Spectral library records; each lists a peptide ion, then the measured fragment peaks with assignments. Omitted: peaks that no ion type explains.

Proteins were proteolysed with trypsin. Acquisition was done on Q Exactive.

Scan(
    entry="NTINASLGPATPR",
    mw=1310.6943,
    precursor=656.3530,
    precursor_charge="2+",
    mz_values=[983.521, 598.328, 798.444, 216.097, 869.481, 753.382, 198.086, 188.102, 711.414, 311.171, 272.170, 541.310, 1096.599, 175.118, 329.181, 966.503, 425.213],
    intensity_values=[1000, 739, 570, 499, 432, 404, 358, 320, 302, 288, 287, 271, 229, 209, 185, 113, 107],
    label=["y10", "y6", "y8", "b2", "y9", "b8-H2O", "b2-H2O", "a2", "y7", "b3-H2O", "y2", "y5", "y11", "y1", "b3", "y10-NH3", "b4-H2O"]
)
ID confidence: near certain, 99%

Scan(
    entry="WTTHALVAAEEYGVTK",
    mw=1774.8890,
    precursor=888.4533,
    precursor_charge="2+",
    mz_values=[248.159, 967.472, 404.249, 1180.623, 1179.624, 597.274, 1066.533, 567.311, 809.429, 1250.673, 896.437, 526.240, 569.279, 230.149, 310.149, 209.102, 340.159, 171.112],
    intensity_values=[1000, 812, 730, 712, 709, 685, 646, 500, 476, 279, 261, 249, 247, 227, 212, 205, 189, 163],
    label=["y2", "y9", "y4", "y11 isotope", "y11", "b5", "y10", "y5", "b7", "y12", "y8", "b4", "a5", "y2-H2O", "int(THA)", "int(HA)", "int(TTH)", "int(VA)"]
)
ID confidence: near certain, 99%